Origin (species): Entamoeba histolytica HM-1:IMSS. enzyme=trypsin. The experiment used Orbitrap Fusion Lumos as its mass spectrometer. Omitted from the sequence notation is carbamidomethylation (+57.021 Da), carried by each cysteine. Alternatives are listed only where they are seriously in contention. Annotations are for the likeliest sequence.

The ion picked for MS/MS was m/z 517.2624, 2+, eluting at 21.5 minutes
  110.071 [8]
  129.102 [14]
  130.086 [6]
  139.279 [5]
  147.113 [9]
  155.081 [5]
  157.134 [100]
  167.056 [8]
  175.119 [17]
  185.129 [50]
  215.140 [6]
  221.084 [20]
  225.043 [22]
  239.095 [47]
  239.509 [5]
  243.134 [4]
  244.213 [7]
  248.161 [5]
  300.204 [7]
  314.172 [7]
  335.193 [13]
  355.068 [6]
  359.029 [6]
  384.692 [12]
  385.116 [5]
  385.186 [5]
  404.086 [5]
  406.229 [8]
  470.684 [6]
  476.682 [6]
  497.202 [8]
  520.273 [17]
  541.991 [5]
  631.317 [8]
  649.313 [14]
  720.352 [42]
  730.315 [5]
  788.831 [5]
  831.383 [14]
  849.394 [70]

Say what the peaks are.
m/z 147.11: y1
m/z 248.16: y2
m/z 335.19: y3
m/z 406.23: y4
m/z 520.27: y5
m/z 649.31: y6
m/z 720.35: y7
m/z 849.39: y8
m/z 185.13: b2
m/z 314.17: b3
m/z 129.10: y1-18
m/z 130.09: y1-17
m/z 831.38: y8-18
m/z 157.13: a2
m/z 215.14: internal LE-28
m/z 243.13: internal LE

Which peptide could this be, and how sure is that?
* ALEAENASTK	0.99

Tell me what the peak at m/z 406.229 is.
The ion y4 accounts for m/z 406.229: the last 4 residues (ASTK), charge 1+.